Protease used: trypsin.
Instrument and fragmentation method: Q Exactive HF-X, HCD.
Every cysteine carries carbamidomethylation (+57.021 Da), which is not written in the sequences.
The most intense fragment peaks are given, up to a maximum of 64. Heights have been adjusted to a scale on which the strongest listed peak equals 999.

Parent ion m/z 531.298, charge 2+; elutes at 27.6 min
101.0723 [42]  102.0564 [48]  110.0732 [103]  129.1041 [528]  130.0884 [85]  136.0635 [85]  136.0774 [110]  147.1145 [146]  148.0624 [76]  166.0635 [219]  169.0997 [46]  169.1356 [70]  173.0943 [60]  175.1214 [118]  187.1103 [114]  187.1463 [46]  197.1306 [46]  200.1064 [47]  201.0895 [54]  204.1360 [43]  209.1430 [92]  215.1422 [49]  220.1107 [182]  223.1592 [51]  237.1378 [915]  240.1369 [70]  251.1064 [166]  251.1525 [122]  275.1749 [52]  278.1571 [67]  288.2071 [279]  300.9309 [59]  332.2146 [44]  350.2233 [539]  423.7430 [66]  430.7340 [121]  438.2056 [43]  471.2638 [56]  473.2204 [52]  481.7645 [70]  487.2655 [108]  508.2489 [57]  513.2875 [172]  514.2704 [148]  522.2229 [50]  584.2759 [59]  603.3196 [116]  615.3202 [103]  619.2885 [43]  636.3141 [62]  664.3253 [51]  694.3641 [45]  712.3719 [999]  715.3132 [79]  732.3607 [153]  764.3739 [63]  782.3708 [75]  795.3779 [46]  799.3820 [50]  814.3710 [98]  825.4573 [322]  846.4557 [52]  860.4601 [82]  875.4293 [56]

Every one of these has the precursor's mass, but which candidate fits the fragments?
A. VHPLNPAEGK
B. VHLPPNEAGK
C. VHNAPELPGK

Answer: B
Matched ions (b and y): 6 for A, 9 for B and 5 for C.

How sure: 0.99
Explained peaks:
102.0564,immonium E
110.0732,immonium H
129.1041,y1-H2O+
130.0884,y1-NH3+
147.1145,y1+
173.0943,int(EA-CO)
187.1103,y2-NH3+
201.0895,int(EA)
204.1360,y2+
209.1430,a2+
223.1592,int(HL-CO)
237.1378,b2+
251.1525,int(HL)
275.1749,y3+
332.2146,b3-H2O+
350.2233,b3+
438.2056,int(PPNE)
481.7645,y9++
615.3202,y6+
694.3641,y7-H2O+
712.3719,y7+
825.4573,y8+